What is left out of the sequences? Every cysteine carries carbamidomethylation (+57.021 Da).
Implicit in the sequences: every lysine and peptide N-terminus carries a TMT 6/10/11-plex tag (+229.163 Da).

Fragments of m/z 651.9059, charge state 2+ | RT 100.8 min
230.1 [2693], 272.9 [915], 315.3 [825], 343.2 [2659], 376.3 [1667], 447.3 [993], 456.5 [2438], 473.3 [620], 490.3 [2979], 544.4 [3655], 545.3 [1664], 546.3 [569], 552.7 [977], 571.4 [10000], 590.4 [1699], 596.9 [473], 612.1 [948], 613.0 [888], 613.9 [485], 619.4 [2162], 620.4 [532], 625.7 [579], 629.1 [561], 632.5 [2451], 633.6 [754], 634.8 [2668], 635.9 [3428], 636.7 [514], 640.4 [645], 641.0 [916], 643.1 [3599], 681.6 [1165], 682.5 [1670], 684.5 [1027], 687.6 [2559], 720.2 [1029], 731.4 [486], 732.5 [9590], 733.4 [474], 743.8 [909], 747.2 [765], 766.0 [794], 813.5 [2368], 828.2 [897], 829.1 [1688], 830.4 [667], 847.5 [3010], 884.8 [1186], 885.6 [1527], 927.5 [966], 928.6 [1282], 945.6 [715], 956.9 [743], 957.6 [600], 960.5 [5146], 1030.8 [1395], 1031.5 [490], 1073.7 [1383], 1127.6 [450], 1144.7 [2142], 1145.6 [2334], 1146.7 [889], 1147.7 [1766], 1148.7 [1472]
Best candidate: LLDIENK (about even); alternatively ILDLENK (about even)
Observed mass: 1301.797 Da
Fragment ions, assuming the first: 376.3 [y1]; 490.3 [y2]; 619.4 [y3]; 732.5 [y4]; 847.5 [y5]; 960.5 [y6]; 343.2 [b1]; 456.5 [b2]; 571.4 [b3]; 684.5 [b4]; 813.5 [b5]; 927.5 [b6]; 473.3 [y2-NH3]; 830.4 [y5-NH3]; 315.3 [a1]; 643.1 [precursor-H2O^2+]; 620.4 [y3 isotope]; 733.4 [y4 isotope]

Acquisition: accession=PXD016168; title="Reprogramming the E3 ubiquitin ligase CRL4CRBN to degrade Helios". The origin of the sample is Homo sapiens. Recorded for this sample: run type: fraction series; strain: Jurkat; material: cells; health: T-cell acute lymphoblastic leukemia cell line; time: 4 hours; tmt channels: vehicle (DMSO) x3, ALV1 1 µM, ALV2 1 µM; fraction: 3. Proteins were digested with trypsin. Instrument: Orbitrap Fusion Lumos; fragmentation: CID. Fragments were measured at unit resolution, so match them within 0.5 m/z.